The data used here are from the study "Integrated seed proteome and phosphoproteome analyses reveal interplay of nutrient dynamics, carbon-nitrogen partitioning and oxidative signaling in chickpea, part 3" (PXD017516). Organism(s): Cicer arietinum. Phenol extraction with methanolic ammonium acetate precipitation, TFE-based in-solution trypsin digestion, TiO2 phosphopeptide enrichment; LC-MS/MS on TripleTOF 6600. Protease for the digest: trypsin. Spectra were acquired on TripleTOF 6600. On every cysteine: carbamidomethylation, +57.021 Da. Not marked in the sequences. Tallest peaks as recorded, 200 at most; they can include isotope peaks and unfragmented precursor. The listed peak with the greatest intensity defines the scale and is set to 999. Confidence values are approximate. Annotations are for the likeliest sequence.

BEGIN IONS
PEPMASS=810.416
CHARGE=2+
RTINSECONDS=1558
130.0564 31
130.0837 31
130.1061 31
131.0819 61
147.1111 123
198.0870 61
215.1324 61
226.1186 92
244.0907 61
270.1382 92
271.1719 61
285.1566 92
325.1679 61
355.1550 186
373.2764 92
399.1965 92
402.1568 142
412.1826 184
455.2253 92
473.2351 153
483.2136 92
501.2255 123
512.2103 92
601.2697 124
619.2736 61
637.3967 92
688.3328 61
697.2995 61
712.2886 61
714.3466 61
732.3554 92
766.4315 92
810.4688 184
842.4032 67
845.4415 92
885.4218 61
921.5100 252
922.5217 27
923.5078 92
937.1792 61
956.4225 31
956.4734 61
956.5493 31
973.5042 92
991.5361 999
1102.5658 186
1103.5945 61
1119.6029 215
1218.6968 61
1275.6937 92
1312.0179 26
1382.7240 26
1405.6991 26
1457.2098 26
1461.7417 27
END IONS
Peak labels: 147.1111 [y1 +K] | 373.2764 [y3 +II] | 637.3967 [y5 +YT] | 766.4315 [y6 +E] | 991.5361 [y8 +PQ] | 1119.6029 [y9 +Q] | 1275.6937 [y11 +GV] | 1461.7417 [y13 +GE] | 402.1568 [b5] | 501.2255 [b6 +V] | 130.0837 [y1-17] | 1102.5658 [y9-17] | 198.0870 [b3-18] | 483.2136 [b6-18] | 131.0819 [a2] | 226.1186 [internal QP] | 244.0907 [internal GEG] | 355.1550 [internal PQE]
Best hit: ASGEGVQPQEYTIIK, 0.99
Modified residues: none | Calculated mass: 1618.8203 Da | Bond coverage: 9 of 14 | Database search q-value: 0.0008 | Protein: leucine--tRNA ligase (LOC101506554, A0A1S2YLZ5) | Location: 291-305 | Neutral mass: 1618.817 Da